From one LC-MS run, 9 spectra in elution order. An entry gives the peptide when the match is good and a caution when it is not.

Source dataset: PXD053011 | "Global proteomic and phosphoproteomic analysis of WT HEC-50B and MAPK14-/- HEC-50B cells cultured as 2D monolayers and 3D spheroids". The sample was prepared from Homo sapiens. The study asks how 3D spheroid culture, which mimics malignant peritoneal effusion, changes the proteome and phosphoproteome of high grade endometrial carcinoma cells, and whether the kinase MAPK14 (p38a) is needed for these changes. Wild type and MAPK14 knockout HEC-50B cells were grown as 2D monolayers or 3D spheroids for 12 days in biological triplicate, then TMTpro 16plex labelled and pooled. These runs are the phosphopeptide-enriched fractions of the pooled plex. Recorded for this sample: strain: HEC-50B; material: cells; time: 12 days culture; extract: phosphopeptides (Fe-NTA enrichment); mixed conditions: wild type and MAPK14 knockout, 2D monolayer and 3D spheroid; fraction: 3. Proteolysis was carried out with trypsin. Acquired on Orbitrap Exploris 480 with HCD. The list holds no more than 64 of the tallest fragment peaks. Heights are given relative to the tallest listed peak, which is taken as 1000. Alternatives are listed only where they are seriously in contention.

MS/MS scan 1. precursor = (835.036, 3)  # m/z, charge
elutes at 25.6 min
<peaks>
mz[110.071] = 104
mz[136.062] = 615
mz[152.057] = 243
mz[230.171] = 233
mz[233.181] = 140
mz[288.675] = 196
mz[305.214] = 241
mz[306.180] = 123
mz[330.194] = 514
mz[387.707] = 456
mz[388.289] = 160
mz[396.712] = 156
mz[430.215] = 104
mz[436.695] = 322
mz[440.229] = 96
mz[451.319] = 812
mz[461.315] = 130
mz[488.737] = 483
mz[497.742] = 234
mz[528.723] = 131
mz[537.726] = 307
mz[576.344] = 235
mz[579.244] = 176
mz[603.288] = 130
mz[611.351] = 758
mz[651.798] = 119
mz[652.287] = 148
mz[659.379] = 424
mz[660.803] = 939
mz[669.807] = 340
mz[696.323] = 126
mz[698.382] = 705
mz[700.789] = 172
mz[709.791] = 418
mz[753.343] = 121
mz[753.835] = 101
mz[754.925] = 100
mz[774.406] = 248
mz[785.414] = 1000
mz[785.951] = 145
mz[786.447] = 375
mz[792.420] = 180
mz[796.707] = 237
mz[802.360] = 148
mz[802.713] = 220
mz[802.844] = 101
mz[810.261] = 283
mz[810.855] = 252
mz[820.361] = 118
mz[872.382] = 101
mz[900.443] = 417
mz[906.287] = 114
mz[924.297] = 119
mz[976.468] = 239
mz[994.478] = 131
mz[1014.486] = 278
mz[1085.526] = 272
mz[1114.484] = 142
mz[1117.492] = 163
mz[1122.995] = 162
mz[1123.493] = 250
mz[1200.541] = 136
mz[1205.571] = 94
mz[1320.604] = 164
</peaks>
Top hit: [+304.2071]-RDT[+79.9663]DSDTQDANDSSC[+57.0215]K[+304.2071], probability 98%
Molecular formula: C82[13C]14H158N25[15N]4O44PS
Assignments: 288.68 b2++ | 305.21 tag ion | 306.18 y2++ | 330.19 b3-H3PO4++ | 387.71 b4-H3PO4++ | 436.70 b4++ | 451.32 y1 | 461.32 b1 | 488.74 b6-H3PO4++ | 528.72 b6-H2O++ | 537.73 b6++ | 576.34 b2 | 579.24 b7-H2O++ | 603.29 b8-H3PO4++ | 611.35 y2 | 659.38 b3-H3PO4 | 660.80 b9-H3PO4++ | 696.32 b10-H3PO4++ | 698.38 y3 | 700.79 b9-H2O++ | 709.79 b9++ | 753.34 b11-H3PO4++ | 774.41 b4-H3PO4 | 785.41 y4 | 810.86 b12-H3PO4++ | 872.38 b4 | 900.44 y5 | 976.47 b6-H3PO4 | 1014.49 y6 | 1085.53 y7 | 1200.54 y8 | 1205.57 b8-H3PO4 | 1320.60 b9-H3PO4

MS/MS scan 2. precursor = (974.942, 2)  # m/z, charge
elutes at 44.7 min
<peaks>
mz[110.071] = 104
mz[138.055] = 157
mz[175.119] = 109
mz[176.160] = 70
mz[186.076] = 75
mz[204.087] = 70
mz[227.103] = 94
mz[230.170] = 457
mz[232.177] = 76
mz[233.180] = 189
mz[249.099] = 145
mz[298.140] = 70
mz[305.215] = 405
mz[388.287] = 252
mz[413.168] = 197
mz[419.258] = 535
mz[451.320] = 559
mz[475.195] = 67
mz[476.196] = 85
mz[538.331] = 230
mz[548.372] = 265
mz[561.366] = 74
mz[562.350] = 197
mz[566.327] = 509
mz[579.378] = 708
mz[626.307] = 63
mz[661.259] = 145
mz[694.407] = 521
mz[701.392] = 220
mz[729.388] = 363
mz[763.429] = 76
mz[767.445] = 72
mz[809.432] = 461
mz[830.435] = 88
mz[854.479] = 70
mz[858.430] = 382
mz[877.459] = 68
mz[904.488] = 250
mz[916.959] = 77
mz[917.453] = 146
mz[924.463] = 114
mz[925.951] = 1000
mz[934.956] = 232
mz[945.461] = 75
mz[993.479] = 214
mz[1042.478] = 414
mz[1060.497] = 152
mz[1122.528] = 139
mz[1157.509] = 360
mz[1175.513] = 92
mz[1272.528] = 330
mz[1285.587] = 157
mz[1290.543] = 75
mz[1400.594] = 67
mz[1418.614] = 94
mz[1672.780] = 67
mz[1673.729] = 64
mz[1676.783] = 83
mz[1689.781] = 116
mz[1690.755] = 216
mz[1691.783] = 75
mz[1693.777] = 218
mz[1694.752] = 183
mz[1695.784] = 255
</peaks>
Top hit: [+304.2071]-NFYES[+79.9663]DDDQK[+304.2071], probability 99%
Molecular formula: C69[13C]14H124N15[15N]4O32P
Assignments: 305.22 tag ion | 419.26 b1 | 451.32 y1 | 538.33 a2 | 561.37 y2-H2O | 562.35 y2-NH3 | 566.33 b2 | 579.38 y2 | 694.41 y3 | 701.39 a3 | 729.39 b3 | 809.43 y4 | 830.44 a4 | 858.43 b4 | 924.46 y5 | 925.95 p-H3PO4++ | 993.48 y6-H3PO4 | 1042.48 b6-H3PO4 | 1122.53 y7-H3PO4 | 1157.51 b7-H3PO4 | 1272.53 b8-H3PO4 | 1285.59 y8-H3PO4 | 1400.59 b9-H3PO4

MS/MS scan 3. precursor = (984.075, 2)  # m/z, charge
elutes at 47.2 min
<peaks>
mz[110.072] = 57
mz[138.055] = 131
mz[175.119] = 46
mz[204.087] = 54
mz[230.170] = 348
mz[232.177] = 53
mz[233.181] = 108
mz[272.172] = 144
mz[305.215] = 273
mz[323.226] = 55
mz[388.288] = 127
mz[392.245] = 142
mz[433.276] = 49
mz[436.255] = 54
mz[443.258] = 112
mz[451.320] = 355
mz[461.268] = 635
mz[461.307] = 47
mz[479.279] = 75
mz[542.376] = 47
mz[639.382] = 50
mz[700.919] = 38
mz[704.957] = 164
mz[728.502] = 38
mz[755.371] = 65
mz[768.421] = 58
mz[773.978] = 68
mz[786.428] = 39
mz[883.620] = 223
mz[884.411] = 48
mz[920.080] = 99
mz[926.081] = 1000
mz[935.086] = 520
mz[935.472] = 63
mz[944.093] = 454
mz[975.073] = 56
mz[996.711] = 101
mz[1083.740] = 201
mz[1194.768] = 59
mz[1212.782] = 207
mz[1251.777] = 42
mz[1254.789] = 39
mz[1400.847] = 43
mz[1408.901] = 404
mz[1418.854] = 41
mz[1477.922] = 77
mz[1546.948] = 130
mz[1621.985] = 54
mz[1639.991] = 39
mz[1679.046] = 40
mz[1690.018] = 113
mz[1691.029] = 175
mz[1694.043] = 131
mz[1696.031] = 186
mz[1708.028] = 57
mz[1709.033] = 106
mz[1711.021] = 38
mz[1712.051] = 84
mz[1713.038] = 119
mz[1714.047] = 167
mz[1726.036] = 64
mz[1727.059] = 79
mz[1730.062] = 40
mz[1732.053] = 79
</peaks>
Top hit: [+304.2071]-SS[+79.9663]PVESLK[+304.2071]K[+304.2071], probability 99%
Molecular formula: C66[13C]21H151N14[15N]6O27P
Assignments: 305.22 tag ion | 392.25 b1 | 451.32 y1 | 461.27 b2-H3PO4 | 542.38 y4++ | 704.96 y7++ | 755.37 b4 | 786.43 b5-H3PO4 | 883.62 y2 | 884.41 b5 | 935.09 p-H3PO4++ | 975.07 p-H2O++ | 996.71 y3 | 1083.74 y4 | 1194.77 y5-H2O | 1212.78 y5 | 1408.90 y7 | 1418.85 b8-H3PO4 | 1477.92 y8-H3PO4

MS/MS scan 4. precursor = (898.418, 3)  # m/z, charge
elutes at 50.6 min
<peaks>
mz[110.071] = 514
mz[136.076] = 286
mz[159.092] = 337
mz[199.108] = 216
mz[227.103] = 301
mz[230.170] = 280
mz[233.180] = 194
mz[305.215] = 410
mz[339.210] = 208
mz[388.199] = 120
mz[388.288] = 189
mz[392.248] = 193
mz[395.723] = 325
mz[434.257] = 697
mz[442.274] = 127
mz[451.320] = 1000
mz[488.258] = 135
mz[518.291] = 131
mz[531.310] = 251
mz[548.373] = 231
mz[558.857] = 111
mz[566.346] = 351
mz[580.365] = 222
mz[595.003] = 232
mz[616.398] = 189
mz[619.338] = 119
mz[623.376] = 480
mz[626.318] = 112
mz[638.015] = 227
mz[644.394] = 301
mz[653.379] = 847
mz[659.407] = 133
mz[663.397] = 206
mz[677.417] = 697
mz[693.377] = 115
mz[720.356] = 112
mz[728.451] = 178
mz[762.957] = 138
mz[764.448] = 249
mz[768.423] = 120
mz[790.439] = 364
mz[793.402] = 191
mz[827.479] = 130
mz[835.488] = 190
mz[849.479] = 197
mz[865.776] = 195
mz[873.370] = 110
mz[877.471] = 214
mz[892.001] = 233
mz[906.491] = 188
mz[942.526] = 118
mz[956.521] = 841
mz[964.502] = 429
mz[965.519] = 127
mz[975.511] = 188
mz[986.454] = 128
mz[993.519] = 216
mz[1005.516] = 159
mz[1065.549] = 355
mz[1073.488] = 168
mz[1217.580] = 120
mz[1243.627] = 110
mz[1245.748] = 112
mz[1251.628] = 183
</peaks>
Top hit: [+304.2071]-SGS[+79.9663]TSSLSYSTWTSSHSDK[+304.2071], probability 65%; [+304.2071]-SGST[+79.9663]SSLSYSTWTSSHSDK[+304.2071], probability 10%; [+304.2071]-SGSTS[+79.9663]SLSYSTWTSSHSDK[+304.2071], probability 10%
These differ only in where the modification sits.
Assignments (top candidate): 110.07 imm(H) | 136.08 imm(Y) | 159.09 imm(W) | 305.22 tag ion | 392.25 b1 | 395.72 y4++ | 451.32 y1 | 518.29 b3-H3PO4 | 566.35 y2 | 619.34 b4-H3PO4 | 626.32 y8++ | 653.38 y3 | 720.36 y10++ | 790.44 y4 | 793.40 b6-H3PO4 | 873.37 b6-H2O | 877.47 y5 | 906.49 b7-H3PO4 | 964.50 y6 | 986.45 b7-H2O | 993.52 b8-H3PO4 | 1065.55 y7 | 1073.49 b8-H2O | 1251.63 y8

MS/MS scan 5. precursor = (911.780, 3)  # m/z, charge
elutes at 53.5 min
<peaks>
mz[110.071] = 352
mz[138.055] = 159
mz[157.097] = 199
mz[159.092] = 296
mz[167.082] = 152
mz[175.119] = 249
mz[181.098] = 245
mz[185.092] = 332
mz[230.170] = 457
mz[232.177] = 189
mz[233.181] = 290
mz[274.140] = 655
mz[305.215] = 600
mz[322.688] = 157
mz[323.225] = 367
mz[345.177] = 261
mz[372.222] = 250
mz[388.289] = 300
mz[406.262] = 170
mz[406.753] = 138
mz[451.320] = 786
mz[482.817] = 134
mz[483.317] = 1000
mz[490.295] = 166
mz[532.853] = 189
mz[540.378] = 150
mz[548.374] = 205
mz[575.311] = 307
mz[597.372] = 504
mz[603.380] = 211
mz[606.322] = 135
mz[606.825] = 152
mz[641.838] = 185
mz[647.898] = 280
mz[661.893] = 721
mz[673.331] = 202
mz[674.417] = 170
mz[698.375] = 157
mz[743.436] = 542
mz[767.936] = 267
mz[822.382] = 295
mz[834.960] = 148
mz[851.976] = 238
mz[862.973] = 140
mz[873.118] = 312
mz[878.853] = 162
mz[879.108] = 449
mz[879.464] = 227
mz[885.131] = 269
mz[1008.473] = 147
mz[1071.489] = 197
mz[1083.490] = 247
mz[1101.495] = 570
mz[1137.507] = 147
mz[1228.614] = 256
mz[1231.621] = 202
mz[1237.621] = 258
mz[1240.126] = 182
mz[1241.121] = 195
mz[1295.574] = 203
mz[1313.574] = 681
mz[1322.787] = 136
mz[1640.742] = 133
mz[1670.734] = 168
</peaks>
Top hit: [+304.2071]-K[+304.2071]LDVEEPDSANSS[+79.9663]FYSTR, probability 40%; [+304.2071]-K[+304.2071]LDVEEPDSANS[+79.9663]SFYSTR, probability 30%; [+304.2071]-K[+304.2071]LDVEEPDS[+79.9663]ANSSFYSTR, probability 20%
These differ only in where the modification sits.
Assignments (top candidate): 175.12 y1 | 305.22 tag ion | 483.32 b3++ | 532.85 b4++ | 597.37 b5++ | 661.89 b6++ | 673.33 y5 | 767.94 b8++ | 1101.50 y10-H3PO4 | 1313.57 y12-H3PO4 | 1322.79 b6 | 1670.73 y15-H3PO4

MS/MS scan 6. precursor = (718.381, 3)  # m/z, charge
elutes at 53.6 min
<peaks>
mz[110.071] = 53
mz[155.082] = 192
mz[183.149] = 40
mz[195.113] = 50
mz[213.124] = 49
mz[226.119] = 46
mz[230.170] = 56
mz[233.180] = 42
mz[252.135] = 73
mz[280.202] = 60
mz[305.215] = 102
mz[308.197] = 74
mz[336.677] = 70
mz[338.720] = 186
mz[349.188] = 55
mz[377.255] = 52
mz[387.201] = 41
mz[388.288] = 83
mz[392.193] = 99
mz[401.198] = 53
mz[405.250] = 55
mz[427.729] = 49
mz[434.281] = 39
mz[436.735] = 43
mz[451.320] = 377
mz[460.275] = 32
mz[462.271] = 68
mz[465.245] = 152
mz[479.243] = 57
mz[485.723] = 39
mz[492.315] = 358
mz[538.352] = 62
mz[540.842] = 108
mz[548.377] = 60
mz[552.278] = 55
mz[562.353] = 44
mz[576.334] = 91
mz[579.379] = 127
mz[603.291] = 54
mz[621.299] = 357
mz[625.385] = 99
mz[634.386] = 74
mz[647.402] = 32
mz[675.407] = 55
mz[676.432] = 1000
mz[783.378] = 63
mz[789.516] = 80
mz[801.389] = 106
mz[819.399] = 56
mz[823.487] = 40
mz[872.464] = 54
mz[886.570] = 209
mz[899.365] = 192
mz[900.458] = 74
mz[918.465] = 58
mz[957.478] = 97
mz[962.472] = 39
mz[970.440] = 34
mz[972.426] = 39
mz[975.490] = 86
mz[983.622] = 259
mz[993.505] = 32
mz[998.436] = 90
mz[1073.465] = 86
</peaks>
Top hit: [+304.2071]-C[+57.0215]SS[+79.9663]PTVGPPPLPQK[+304.2071], probability 98%
Molecular formula: C80[13C]14H156N19[15N]4O29PS
Assignments: 155.08 internal GP | 195.11 internal PP | 226.12 internal PQ | 252.14 internal GPP | 305.22 tag ion | 308.20 internal PPL | 338.72 y3++ | 349.19 internal GPPP | 405.25 internal PPPL | 451.32 y1 | 465.25 b1 | 492.32 y6++ | 540.84 y7++ | 552.28 b2 | 562.35 y2-NH3 | 579.38 y2 | 621.30 b3-H3PO4 | 676.43 y3 | 789.52 y4 | 819.40 b5-H3PO4 | 886.57 y5 | 899.37 b5-H2O | 918.47 b6-H3PO4 | 975.49 b7-H3PO4 | 983.62 y6 | 998.44 b6-H2O | 1073.47 b7

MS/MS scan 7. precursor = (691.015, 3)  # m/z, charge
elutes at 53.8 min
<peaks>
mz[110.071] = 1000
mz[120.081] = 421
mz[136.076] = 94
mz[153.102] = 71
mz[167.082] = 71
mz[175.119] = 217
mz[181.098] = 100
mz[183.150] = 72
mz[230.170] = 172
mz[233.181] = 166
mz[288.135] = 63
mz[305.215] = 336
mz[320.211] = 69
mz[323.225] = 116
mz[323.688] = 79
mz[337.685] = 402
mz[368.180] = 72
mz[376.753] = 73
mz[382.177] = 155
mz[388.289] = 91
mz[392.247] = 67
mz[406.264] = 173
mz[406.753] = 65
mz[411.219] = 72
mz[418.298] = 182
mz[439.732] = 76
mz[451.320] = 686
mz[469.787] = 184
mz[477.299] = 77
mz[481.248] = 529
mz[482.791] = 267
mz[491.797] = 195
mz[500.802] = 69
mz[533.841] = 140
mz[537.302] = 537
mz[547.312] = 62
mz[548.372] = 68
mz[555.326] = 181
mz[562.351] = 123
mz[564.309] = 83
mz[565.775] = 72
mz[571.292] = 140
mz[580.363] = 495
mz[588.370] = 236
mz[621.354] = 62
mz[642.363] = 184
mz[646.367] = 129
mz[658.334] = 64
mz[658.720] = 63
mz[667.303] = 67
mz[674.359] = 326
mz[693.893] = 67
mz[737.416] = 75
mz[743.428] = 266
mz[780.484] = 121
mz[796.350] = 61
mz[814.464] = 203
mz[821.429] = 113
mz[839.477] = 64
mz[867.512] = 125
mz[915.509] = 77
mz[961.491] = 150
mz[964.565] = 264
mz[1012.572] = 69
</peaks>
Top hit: [+304.2071]-TMHFGT[+79.9663]PTAYEK[+304.2071], probability 99%
Molecular formula: C78[13C]14H142N17[15N]4O28PS
Assignments: 110.07 imm(H) | 120.08 imm(F) | 136.08 imm(Y) | 305.22 tag ion | 337.69 b3++ | 406.26 b1 | 411.22 b4++ | 439.73 b5++ | 451.32 y1 | 481.25 b6-H3PO4++ | 537.30 b2 | 562.35 y2-H2O | 580.36 y2 | 646.37 a3 | 674.36 b3 | 743.43 y3 | 814.46 y4 | 821.43 b4 | 915.51 y5 | 961.49 b6-H3PO4 | 1012.57 y6

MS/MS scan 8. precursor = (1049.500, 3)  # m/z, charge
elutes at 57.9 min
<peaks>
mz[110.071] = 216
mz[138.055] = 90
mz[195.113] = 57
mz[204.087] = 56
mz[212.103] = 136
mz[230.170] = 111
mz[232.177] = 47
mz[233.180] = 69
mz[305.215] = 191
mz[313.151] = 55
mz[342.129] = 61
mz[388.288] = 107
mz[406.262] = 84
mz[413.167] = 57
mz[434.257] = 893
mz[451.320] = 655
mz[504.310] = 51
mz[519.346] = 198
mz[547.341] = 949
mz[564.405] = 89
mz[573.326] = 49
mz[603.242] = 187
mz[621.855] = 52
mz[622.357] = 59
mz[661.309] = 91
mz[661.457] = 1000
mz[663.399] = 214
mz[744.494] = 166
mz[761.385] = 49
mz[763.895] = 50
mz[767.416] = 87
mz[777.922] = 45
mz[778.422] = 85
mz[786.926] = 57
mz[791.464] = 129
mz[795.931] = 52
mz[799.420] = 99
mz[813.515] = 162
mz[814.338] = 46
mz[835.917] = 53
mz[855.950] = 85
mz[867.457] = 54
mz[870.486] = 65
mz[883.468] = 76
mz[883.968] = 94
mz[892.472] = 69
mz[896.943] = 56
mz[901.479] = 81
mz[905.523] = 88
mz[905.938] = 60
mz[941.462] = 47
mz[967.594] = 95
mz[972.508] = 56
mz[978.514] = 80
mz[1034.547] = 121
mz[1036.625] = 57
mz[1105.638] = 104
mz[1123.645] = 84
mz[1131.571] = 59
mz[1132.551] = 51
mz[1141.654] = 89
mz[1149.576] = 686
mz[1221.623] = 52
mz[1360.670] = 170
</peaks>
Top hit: [+304.2071]-EIPFNEDPNPNTHSSGPS[+79.9663]T[+79.9663]PLK[+304.2071], probability 30%; [+304.2071]-EIPFNEDPNPNTHSS[+79.9663]GPST[+79.9663]PLK[+304.2071], probability 30%; [+304.2071]-EIPFNEDPNPNTHS[+79.9663]SGPST[+79.9663]PLK[+304.2071], probability 25%; [+304.2071]-EIPFNEDPNPNT[+79.9663]HSSGPST[+79.9663]PLK[+304.2071], probability 5%
These differ only in where the modification sits.
Assignments (top candidate): 110.07 imm(H) | 212.10 internal PN | 305.22 tag ion | 313.15 internal PNT | 342.13 internal EDP | 406.26 a1 | 434.26 b1 | 451.32 y1 | 519.35 a2 | 547.34 b2 | 564.41 y2 | 603.24 internal PFNED | 661.31 internal PNPNTH | 661.46 y3 | 744.49 y4-H3PO4 | 791.46 b4 | 1034.55 b6 | 1131.57 b7-H2O | 1132.55 b7-NH3 | 1149.58 b7 | 1360.67 b9

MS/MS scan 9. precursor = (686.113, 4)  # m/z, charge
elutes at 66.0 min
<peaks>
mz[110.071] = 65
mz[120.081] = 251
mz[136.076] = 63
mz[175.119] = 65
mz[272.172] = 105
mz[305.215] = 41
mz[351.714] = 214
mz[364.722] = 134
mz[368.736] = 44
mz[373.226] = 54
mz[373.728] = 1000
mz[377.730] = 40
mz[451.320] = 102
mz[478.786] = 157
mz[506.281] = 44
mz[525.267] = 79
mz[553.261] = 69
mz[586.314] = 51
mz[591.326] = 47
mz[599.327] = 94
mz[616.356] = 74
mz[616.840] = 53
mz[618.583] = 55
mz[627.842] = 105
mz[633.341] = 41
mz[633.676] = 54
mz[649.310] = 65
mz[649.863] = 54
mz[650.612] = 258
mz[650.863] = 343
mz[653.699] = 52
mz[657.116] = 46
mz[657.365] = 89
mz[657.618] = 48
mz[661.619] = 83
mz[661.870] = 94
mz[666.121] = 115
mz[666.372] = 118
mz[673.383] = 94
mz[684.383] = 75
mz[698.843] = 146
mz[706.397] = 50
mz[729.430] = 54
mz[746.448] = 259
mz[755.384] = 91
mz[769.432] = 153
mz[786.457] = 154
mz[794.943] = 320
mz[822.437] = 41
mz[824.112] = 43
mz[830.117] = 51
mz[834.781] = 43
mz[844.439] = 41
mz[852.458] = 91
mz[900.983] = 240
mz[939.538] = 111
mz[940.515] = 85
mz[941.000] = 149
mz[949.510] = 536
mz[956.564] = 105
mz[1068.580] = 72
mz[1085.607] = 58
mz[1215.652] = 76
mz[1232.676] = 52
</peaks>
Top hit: [+304.2071]-RTTT[+79.9663]PPDSGVLFEGLGISTRPR, probability 90%
Molecular formula: C110[13C]7H195N32[15N]2O39P
Assignments: 120.08 imm(F) | 175.12 y1 | 272.17 y2 | 305.22 tag ion | 373.73 b4-H3PO4++ | 478.79 y9++ | 553.26 internal PPDSGV | 599.33 y5-NH3 | 616.36 y5 | 616.84 y11++ | 633.34 y18+++ | 633.68 y18+++ M+1 | 649.31 b9++ | 661.62 p-H3PO4++++ | 661.87 p-H3PO4++++ M+1 | 673.38 y12++ | 698.84 b10++ | 706.40 b11-H3PO4++ | 729.43 y6 | 746.45 b4-H3PO4 | 755.38 b11++ | 769.43 y7-NH3 | 786.46 y7 | 794.94 y15++ | 852.46 y16++ | 900.98 y17++ | 939.54 y9-NH3 | 941.00 y18-NH3++ | 949.51 y18++ | 956.56 y9 | 1068.58 y10-NH3 | 1085.61 y10 | 1215.65 y11-NH3 | 1232.68 y11